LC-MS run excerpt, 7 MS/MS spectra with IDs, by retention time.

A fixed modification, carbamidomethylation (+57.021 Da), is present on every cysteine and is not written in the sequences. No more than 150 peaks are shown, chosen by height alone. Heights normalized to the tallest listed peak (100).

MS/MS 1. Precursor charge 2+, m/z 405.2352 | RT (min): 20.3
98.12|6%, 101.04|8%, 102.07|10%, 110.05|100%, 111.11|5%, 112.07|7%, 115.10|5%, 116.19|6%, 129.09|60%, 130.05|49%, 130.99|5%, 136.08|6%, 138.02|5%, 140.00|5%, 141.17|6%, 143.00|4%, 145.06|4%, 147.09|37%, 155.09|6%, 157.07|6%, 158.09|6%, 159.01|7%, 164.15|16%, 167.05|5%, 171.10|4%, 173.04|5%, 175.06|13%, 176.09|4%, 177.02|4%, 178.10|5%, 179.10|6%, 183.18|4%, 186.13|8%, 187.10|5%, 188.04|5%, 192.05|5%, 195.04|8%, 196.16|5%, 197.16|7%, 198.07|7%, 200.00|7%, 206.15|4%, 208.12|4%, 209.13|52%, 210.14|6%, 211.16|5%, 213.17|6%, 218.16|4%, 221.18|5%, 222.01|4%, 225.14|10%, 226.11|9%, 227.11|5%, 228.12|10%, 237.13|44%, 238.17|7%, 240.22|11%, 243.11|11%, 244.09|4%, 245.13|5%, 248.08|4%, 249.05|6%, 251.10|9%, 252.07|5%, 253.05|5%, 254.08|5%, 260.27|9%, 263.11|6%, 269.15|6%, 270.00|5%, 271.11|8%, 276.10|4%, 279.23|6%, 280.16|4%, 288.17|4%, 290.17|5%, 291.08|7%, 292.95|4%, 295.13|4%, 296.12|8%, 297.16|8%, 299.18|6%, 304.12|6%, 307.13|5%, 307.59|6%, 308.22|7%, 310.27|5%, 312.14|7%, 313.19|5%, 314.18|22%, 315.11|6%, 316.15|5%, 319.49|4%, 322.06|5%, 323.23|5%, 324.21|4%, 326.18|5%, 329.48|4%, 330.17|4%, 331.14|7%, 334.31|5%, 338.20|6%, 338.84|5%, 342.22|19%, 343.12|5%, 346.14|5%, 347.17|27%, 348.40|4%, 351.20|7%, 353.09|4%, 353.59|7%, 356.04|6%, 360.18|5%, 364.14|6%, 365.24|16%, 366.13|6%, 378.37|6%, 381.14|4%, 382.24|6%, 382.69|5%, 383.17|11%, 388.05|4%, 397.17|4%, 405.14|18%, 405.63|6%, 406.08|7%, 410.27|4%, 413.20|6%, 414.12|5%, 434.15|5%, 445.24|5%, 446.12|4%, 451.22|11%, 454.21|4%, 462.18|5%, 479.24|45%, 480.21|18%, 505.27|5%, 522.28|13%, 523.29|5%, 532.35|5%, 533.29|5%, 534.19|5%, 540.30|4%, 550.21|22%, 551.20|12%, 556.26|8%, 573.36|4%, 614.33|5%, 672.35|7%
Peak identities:
* 147.09 = y1+
* 260.27 = y2+
* 445.24 = y4+
* 573.36 = y5+
* 237.13 = b2+
* 365.24 = b3+
* 479.24 = b4+
* 240.22 = b4++
* 550.21 = b5+
* 129.09 = y1-H2O+
* 314.18 = y3-NH3+
* 556.26 = y5-NH3+
* 347.17 = b3-H2O+
* 209.13 = a2+
* 451.22 = a4+
* 522.28 = a5+
* 480.21 = b4+ isotope
Top candidate: HVQNALK - very strong, 99%
Molecular formula: C35H60N12O10
Intensity explained: 30%
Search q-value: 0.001
Species: Chlamydomonas reinhardtii

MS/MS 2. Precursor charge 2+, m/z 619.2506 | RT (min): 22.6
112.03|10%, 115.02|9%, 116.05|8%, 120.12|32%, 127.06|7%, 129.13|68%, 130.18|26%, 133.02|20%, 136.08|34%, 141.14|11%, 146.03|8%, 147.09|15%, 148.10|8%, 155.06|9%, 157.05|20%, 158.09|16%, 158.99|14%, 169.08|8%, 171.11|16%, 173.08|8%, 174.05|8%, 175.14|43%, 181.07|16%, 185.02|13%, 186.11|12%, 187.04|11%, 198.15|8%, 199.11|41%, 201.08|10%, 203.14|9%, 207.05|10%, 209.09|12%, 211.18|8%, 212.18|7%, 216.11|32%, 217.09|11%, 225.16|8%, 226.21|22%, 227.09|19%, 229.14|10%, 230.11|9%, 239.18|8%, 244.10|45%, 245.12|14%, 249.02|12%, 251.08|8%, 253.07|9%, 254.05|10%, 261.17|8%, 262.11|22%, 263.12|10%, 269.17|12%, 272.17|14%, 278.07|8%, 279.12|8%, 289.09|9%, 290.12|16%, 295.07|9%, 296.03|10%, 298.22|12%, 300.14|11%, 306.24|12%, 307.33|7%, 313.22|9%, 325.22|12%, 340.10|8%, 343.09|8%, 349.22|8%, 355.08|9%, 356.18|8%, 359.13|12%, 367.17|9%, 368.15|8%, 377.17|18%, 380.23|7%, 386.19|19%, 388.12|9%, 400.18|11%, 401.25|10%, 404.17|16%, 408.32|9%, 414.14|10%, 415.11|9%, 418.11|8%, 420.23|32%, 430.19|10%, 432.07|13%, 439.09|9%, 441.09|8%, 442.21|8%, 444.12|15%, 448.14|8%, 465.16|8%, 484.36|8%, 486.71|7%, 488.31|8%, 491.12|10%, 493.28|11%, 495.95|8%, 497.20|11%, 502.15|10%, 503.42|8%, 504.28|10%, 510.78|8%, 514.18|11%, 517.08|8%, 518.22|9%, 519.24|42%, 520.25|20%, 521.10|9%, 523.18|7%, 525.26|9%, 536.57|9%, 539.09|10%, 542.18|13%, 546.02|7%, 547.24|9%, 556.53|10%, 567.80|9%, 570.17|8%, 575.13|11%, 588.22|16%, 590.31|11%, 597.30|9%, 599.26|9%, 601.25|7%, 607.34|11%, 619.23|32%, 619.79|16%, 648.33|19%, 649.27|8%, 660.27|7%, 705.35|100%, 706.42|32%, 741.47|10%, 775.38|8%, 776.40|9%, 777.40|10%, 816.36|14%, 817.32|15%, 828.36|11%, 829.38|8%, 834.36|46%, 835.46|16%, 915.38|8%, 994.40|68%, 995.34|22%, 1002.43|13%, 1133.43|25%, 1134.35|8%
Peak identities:
* 175.14 = y1+
* 306.24 = y2+
* 420.23 = y3+
* 519.24 = y4+
* 648.33 = y5+
* 705.35 = y6+
* 834.36 = y7+
* 994.40 = y8+
* 244.10 = b2+
* 404.17 = b3+
* 816.36 = y7-H2O+
* 817.32 = y7-NH3+
* 386.19 = b3-H2O+
* 216.11 = a2+
* 649.27 = y5+ isotope
* 706.42 = y6+ isotope
* 835.46 = y7+ isotope
* 995.34 = y8+ isotope
Top candidate: NECEGEVNMR - very strong, 99%
Molecular formula: C46H76N16O20S2
Intensity explained: 27%
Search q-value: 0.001
Species: Chlamydomonas reinhardtii

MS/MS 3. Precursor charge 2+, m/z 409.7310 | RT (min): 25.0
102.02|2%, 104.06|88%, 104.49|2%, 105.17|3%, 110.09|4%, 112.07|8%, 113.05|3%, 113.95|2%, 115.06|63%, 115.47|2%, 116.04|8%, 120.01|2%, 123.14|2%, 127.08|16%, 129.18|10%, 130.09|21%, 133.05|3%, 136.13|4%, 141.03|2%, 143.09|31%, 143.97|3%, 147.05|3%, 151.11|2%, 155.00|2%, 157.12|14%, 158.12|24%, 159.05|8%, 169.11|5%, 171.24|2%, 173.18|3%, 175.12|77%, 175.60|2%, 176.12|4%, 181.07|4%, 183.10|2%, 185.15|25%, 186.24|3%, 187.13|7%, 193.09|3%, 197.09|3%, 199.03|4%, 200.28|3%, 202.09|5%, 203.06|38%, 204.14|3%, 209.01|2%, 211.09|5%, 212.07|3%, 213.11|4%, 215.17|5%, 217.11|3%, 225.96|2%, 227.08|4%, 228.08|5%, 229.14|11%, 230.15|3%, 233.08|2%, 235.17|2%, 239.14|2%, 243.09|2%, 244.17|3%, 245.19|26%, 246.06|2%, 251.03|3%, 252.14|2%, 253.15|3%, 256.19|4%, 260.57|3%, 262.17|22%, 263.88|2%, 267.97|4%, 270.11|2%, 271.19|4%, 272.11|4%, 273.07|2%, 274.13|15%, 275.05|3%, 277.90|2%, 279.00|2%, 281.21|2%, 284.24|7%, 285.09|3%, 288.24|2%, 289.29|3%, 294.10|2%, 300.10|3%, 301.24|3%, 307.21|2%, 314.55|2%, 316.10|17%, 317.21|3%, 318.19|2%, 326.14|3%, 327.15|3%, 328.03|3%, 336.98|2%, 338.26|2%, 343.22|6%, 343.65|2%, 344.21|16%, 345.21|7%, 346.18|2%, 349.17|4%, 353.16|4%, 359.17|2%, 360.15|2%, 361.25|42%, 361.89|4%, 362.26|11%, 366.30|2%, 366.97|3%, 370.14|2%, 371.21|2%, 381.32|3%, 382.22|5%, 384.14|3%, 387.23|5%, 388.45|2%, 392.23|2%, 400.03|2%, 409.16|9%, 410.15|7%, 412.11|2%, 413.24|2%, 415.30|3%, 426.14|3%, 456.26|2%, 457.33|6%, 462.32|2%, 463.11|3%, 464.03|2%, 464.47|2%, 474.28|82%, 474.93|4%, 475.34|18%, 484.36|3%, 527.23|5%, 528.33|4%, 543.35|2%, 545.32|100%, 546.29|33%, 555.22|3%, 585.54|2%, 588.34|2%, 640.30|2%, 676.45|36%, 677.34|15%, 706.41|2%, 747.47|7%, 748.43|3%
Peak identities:
* 175.12 = y1+
* 262.17 = y2+
* 361.25 = y3+
* 474.28 = y4+
* 545.32 = y5+
* 676.45 = y6+
* 747.47 = y7+
* 143.09 = b2+
* 274.13 = b3+
* 157.12 = y1-H2O+
* 158.12 = y1-NH3+
* 245.19 = y2-NH3+
* 344.21 = y3-NH3+
* 327.15 = b4-H2O+
* 115.06 = a2+
* 104.06 = Imm-M
* 546.29 = y5+ isotope
* 677.34 = y6+ isotope
* 748.43 = y7+ isotope
Top candidate: AAMALVSR - very strong, 99%
Molecular formula: C34H63N11O10S
Intensity explained: 56%
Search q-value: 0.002
Species: Chlamydomonas reinhardtii

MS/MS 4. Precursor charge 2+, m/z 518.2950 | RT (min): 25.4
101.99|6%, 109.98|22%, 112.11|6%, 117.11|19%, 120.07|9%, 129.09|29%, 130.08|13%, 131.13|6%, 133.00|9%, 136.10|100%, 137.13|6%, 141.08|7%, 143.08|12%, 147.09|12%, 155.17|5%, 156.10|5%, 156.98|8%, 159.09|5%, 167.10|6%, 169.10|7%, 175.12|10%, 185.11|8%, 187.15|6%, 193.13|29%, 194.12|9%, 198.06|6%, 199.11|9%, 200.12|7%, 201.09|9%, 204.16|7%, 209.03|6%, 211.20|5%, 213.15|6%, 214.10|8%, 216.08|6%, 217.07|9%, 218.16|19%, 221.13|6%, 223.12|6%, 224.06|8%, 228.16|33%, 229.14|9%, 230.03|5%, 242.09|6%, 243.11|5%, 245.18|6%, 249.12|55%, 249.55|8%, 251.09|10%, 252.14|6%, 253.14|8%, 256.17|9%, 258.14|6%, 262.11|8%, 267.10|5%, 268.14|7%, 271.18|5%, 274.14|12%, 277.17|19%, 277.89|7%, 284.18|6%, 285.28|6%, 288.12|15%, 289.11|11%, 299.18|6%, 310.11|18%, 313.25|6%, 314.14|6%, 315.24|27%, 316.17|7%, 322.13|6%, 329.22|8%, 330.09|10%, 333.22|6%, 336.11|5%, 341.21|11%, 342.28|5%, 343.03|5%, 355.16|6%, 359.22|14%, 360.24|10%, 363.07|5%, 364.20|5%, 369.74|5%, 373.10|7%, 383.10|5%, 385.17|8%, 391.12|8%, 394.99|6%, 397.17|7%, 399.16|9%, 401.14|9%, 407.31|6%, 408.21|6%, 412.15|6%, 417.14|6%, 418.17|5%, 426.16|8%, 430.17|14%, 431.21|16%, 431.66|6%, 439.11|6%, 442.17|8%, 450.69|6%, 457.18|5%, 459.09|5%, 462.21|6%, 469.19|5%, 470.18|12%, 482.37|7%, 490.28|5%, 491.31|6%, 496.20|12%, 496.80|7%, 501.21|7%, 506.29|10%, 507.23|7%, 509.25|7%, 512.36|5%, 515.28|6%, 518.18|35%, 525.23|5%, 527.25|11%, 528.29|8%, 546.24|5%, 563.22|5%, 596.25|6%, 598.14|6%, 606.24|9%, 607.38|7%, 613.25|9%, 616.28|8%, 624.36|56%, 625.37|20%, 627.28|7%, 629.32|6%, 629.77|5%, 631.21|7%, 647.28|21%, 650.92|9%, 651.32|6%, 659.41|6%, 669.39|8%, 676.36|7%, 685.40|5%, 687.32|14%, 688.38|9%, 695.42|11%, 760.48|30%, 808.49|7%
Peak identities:
* 147.09 = y1+
* 218.16 = y2+
* 315.24 = y3+
* 430.17 = y4+
* 527.25 = y5+
* 624.36 = y6+
* 695.42 = y7+
* 808.49 = y8+
* 228.16 = b2+
* 341.21 = b3+
* 129.09 = y1-H2O+
* 201.09 = y2-NH3+
* 211.20 = b2-NH3+
* 491.31 = b5-H2O+
* 313.25 = a3+
* 625.37 = y6+ isotope
Top candidate: VQLAPPDPAK - very strong, 99%
Molecular formula: C47H78N12O14
Intensity explained: 18%
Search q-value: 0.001
Species: Chlamydomonas reinhardtii

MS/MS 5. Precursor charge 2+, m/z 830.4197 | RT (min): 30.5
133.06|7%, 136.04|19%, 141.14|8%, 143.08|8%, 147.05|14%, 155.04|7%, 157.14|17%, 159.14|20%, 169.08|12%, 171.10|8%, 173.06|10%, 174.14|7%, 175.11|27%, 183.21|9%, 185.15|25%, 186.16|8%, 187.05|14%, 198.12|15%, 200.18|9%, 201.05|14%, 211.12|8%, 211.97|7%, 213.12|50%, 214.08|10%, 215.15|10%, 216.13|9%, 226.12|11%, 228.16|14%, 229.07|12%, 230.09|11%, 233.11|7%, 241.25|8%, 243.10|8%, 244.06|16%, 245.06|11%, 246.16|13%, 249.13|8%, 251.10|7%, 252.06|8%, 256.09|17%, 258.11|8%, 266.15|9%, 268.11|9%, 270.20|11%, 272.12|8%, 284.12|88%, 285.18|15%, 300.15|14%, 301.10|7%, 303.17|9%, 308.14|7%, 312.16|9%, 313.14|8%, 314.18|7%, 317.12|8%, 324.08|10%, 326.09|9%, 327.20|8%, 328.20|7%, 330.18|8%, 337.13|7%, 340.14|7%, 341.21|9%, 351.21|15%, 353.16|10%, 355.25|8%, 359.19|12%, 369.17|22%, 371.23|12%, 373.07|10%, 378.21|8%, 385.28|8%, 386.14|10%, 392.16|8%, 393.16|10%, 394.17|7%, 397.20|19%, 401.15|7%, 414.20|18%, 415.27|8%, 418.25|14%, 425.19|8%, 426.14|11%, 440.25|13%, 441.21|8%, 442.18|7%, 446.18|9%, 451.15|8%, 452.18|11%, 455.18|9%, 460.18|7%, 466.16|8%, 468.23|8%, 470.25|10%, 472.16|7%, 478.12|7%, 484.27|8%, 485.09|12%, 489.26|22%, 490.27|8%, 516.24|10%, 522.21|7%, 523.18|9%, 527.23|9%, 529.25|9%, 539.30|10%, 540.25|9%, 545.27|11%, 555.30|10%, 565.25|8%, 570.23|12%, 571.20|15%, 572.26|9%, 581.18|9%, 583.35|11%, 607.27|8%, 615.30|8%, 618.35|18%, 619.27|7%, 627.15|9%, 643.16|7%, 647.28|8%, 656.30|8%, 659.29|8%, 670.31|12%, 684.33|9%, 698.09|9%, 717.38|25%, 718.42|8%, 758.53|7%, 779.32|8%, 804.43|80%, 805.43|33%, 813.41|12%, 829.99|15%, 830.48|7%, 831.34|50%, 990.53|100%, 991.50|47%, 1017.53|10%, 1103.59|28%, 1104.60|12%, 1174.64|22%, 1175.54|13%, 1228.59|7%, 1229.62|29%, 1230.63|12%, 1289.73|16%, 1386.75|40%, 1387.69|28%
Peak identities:
* 317.12 = y3+
* 418.25 = y4+
* 489.26 = y5+
* 618.35 = y6+
* 717.38 = y7+
* 804.43 = y8+
* 990.53 = y9+
* 1103.59 = y10+
* 1174.64 = y11+
* 1289.73 = y12+
* 1386.75 = y13+
* 371.23 = b4+
* 670.31 = b7+
* 228.16 = y2-H2O+
* 300.15 = y3-NH3+
* 401.15 = y4-NH3+
* 256.09 = b3-H2O+
* 353.16 = b4-H2O+
* 468.23 = b5-H2O+
* 539.30 = b6-H2O+
* 147.05 = a2+
* 529.25 = a6+
* 157.14 = y1-H2O+ or b2-H2O+
* 175.11 = b2+ or y1+
* 246.16 = y2+ or a3+
* 159.14 = Imm-W
* 490.27 = y5+ isotope
* 619.27 = y6+ isotope
* 718.42 = y7+ isotope
* 805.43 = y8+ isotope
* 991.50 = y9+ isotope
* 1104.60 = y10+ isotope
* 1175.54 = y11+ isotope
* 1387.69 = y13+ isotope
Top candidate: SSVPDALWSVEATAAR - very strong, 99%
Molecular formula: C72H114N20O25
Intensity explained: 36%
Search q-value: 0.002
Species: Chlamydomonas reinhardtii

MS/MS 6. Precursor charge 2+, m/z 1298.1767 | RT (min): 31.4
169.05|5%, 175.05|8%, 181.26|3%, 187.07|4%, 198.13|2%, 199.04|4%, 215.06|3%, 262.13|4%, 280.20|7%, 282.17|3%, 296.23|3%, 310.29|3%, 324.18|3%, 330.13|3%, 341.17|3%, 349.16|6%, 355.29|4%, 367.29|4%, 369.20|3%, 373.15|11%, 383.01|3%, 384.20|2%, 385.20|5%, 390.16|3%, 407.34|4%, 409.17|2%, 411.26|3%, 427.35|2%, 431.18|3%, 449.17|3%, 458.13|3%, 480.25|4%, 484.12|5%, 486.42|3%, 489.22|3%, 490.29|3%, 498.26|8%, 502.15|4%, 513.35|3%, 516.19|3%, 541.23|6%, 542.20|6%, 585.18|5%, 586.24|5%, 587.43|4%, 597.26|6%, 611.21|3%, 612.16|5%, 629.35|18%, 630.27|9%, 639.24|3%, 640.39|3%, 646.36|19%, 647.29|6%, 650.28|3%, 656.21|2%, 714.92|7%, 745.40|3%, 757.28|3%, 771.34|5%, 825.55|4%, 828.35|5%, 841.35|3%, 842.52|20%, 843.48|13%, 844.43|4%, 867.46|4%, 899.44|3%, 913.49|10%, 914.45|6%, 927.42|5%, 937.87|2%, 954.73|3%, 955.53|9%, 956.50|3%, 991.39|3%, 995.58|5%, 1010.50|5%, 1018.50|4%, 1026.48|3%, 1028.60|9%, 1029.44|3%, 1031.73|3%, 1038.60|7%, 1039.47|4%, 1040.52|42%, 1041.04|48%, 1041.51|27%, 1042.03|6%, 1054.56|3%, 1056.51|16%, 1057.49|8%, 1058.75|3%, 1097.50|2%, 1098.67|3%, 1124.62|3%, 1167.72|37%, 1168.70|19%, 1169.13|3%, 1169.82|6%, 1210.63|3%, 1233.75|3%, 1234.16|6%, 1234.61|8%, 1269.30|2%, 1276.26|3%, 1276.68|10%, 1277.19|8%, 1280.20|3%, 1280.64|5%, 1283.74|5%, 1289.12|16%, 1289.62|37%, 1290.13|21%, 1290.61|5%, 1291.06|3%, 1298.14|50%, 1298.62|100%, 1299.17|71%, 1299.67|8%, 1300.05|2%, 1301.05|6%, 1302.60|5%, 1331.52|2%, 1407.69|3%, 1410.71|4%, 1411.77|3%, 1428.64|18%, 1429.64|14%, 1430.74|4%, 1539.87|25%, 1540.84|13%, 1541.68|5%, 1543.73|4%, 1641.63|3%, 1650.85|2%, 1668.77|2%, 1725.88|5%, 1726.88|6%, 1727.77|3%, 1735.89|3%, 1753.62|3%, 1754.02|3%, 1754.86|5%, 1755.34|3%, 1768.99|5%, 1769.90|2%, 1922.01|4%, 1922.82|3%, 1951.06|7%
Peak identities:
* 175.05 = y1+
* 262.13 = y2+
* 349.16 = y3+
* 646.36 = y6+
* 745.40 = y7+
* 842.52 = y8+
* 955.53 = y9+
* 1054.56 = y10+
* 1167.72 = y11+
* 1539.87 = y14+
* 1668.77 = y15+
* 1041.04 = y19++
* 1233.75 = y23++
* 187.07 = b2+
* 516.19 = b5+
* 828.35 = b8+
* 927.42 = b9+
* 1056.51 = b10+
* 1428.64 = b13+
* 714.92 = b13++
* 771.34 = b14++
* 1754.02 = b16+
* 431.18 = y4-NH3+
* 629.35 = y6-NH3+
* 825.55 = y8-NH3+
* 1650.85 = y15-H2O+
* 169.05 = b2-H2O+
* 498.26 = b5-H2O+
* 597.26 = b6-H2O+
* 1038.60 = b10-H2O+
* 1410.71 = b13-H2O+
* 1735.89 = b16-H2O+
* 373.15 = a4+
* 899.44 = a9+
* 1028.60 = a10+
* 1725.88 = a16+
* 1922.01 = a18+
* 1289.12 = parent-H2O++
* 1290.13 = parent-NH3++
* 630.27 = y6-NH3+ isotope
* 647.29 = y6+ isotope
* 843.48 = y8+ isotope
* 956.50 = y9+ isotope
* 1057.49 = b10+ isotope
* 1168.70 = y11+ isotope
* 1429.64 = b13+ isotope
* 1540.84 = y14+ isotope
Top candidate: EGTLDVGRVEPCDIVLPVPTVSSR - very strong, 99%
Molecular formula: C111H187N31O38S
Intensity explained: 40%
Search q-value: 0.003
Species: Chlamydomonas reinhardtii

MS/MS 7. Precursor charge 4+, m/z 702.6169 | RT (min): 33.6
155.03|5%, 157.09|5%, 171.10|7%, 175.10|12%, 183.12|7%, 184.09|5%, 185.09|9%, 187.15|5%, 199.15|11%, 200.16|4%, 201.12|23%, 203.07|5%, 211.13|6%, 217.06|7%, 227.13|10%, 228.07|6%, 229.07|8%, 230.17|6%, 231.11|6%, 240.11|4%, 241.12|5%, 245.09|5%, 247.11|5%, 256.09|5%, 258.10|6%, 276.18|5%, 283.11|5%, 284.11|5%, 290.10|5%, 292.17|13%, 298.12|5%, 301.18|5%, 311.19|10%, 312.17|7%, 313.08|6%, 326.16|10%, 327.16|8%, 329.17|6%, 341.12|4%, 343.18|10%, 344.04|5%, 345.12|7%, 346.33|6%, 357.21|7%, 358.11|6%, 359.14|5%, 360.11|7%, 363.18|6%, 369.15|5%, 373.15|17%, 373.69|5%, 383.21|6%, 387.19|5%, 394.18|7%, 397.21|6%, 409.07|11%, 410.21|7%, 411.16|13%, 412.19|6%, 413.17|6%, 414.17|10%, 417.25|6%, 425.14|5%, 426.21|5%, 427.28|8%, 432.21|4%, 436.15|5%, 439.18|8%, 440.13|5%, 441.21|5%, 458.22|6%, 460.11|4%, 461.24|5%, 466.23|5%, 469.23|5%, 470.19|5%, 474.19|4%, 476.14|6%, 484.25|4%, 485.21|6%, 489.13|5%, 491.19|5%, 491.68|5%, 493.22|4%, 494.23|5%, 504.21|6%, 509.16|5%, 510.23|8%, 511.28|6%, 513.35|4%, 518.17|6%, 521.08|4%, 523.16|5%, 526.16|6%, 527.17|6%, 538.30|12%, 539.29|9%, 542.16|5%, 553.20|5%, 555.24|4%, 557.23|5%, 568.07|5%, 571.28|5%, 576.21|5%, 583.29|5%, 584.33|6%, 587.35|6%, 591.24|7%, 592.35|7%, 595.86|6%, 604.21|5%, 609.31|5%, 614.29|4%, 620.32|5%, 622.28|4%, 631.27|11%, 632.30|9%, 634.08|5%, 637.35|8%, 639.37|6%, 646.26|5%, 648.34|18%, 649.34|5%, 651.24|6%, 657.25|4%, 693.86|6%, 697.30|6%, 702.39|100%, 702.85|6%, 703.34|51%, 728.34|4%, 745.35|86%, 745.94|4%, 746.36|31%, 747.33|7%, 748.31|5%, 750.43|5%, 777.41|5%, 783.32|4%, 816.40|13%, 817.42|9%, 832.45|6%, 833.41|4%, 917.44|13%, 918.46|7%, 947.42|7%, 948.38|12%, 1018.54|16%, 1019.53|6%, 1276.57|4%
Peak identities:
* 175.10 = y1+
* 417.25 = y3+
* 504.21 = y4+
* 591.24 = y5+
* 648.34 = y6+
* 745.35 = y7+
* 373.15 = y7++
* 816.40 = y8+
* 917.44 = y9+
* 1018.54 = y10+
* 292.17 = b3+
* 439.18 = b4+
* 538.30 = b5+
* 637.35 = b6+
* 750.43 = b7+
* 631.27 = y6-NH3+
* 411.16 = a4+
* 510.23 = a5+ or y10++
* 649.34 = y6+ isotope
* 918.46 = y9+ isotope
* 1019.53 = y10+ isotope
Top candidate: GAYFVVLPEVTGVAESGLTTAPGSSIER - very strong, 99%
Molecular formula: C125H199N31O42
Intensity explained: 24%
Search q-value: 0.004
Species: Chlamydomonas reinhardtii

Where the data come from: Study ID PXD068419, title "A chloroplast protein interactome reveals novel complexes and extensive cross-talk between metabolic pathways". Source organism: Chlamydomonas reinhardtii. Cryo-ground cells, digitonin solubilization, anti-FLAG magnetic bead pull-down with 3xFLAG peptide elution, short SDS-PAGE, in-gel trypsin digestion; nanoLC C18 30-min gradient, Orbitrap Fusion Lumos DDA positive mode, HCD ion-trap MS2. Conditions of this sample: material: cells; genotype: expressing Venus-3xFLAG-tagged chloroplast protein; treatment: anti-FLAG affinity purification; medium: TP medium, air bubbling, 150 umol photons m-2 s-1 light; extract: FLAG pull-down eluate, in-gel tryptic digest. The proteins were cleaved with trypsin. The spectra were recorded on Orbitrap Fusion Lumos. Low-resolution MS/MS; allow 0.5 m/z on fragment masses.